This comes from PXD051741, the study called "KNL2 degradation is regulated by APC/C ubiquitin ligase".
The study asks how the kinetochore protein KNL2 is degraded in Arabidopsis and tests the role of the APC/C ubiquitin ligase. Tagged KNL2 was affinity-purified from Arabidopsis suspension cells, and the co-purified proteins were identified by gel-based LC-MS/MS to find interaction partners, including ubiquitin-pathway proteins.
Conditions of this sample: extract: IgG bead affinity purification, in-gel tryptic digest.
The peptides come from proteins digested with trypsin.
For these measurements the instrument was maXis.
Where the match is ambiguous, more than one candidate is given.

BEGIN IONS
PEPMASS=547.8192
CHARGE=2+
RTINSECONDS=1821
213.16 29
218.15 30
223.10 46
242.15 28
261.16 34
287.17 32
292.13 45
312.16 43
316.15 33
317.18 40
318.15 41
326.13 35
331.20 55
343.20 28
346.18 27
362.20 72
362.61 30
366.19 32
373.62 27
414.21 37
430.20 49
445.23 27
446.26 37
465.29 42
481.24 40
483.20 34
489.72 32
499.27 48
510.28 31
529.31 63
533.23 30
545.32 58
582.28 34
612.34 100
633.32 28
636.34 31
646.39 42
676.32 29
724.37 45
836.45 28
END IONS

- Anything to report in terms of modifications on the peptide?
  Negative.

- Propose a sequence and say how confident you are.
  QILQIHTNK (0.99)

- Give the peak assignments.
  612.34: y5
362.20: y3
499.27: y4
465.29: b4-H2O
481.24: y4-H2O
261.16: y2
836.45: y7-NH3
242.15: b2

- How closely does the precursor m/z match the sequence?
  The expected m/z is 547.8195, making the error -0.5 ppm.

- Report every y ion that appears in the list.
  y2, y3, y4 and y5.

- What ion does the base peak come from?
  The peak at m/z 612.34 comes from y5, that is, the last 5 residues (IHTNK), charge 1+.